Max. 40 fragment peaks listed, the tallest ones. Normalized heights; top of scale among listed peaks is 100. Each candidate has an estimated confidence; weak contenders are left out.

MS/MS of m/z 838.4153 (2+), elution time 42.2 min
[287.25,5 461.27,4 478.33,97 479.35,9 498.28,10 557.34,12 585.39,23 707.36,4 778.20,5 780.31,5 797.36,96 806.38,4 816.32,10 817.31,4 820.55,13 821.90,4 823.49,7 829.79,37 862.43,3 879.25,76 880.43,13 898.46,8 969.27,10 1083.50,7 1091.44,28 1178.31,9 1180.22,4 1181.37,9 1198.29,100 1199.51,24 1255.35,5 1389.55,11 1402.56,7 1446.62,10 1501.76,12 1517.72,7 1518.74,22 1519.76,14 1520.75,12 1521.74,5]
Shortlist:
  (+229.16)-GPNSPDTANDGFVR (near certain, 99%)
PTMs: a TMT 6/10/11-plex tag on the N-terminus
Elemental formula: C68[13C]4H111N20[15N]O25
Calculated monoisotopic mass: 1674.8165 Da
Precursor error: -0.2 ppm
Bond coverage: 11 of 13
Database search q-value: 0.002
Cleavage: one end was not made by the enzyme
Stretches of unproven order: P2-N3, P5-D6
Marked peaks:
[287.25,5(b1) 461.27,4(y4-NH3) 478.33,97(y4) 479.35,9(y4 isotope) 498.28,10(b3) 557.34,12(a4) 585.39,23(b4) 707.36,4(y6) 778.20,5(y7) 780.31,5(b6-NH3) 797.36,96(b6) 806.38,4(unassigned) 816.32,10(unassigned) 817.31,4(unassigned) 820.55,13(unassigned) 821.90,4(unassigned) 823.49,7(unassigned) 829.79,37(precursor-H2O++) 862.43,3(y8-NH3) 879.25,76(y8) 880.43,13(unassigned) 898.46,8(b7) 969.27,10(b8) 1083.50,7(b9) 1091.44,28(y10) 1178.31,9(y11) 1180.22,4(unassigned) 1181.37,9(b10-NH3) 1198.29,100(b10) 1199.51,24(unassigned) 1255.35,5(b11) 1389.55,11(y13) 1402.56,7(b12) 1446.62,10(unassigned) 1501.76,12(b13) 1517.72,7(unassigned) 1518.74,22(unassigned) 1519.76,14(unassigned) 1520.75,12(unassigned) 1521.74,5(unassigned)]

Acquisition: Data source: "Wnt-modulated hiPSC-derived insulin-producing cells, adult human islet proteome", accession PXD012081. Derived from Homo sapiens. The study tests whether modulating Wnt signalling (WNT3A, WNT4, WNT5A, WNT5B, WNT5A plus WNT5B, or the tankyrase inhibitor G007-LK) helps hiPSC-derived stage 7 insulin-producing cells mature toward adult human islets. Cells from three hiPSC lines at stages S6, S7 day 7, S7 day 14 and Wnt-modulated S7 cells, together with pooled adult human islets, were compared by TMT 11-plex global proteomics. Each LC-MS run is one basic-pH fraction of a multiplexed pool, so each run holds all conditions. Recorded for this sample: run type: fraction series; material: hiPSC-derived pancreatic endocrine cells and adult pancreatic islets (mixed in TMT pool); extract: basic pH reversed-phase peptide fraction. Proteins were digested with trypsin. Peptides were fragmented with CID and the spectra were recorded on Orbitrap Fusion. Fragments were measured at unit resolution, so match them within 0.5 m/z.